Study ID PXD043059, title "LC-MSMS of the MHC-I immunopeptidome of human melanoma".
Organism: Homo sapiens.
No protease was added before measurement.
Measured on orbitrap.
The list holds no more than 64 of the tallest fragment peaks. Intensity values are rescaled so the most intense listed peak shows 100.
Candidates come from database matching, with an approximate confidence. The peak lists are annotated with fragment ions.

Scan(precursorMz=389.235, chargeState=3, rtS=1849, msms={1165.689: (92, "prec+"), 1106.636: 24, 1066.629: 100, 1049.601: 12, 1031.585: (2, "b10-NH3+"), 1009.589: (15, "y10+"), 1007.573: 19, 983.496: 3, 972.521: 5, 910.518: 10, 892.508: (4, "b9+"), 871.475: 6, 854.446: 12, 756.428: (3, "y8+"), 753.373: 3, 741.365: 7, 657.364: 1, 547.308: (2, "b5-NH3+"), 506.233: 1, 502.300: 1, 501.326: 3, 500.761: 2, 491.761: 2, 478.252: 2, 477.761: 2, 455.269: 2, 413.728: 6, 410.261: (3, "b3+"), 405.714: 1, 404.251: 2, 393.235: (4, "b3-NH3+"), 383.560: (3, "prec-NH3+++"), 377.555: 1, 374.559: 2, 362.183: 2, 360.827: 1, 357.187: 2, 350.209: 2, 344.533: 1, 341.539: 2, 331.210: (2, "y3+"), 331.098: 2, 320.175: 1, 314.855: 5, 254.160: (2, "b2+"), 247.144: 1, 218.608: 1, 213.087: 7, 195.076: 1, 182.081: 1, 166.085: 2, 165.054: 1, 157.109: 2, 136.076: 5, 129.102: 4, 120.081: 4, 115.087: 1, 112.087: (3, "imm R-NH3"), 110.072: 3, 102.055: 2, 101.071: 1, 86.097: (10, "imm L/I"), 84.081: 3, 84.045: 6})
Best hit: RPRPGTGLGRV (0.90)
Molecular formula: C49H88N20O13 | Calculated mass: 1164.6840 Da | Taxon: Homo sapiens | Observed mass: 1164.683 Da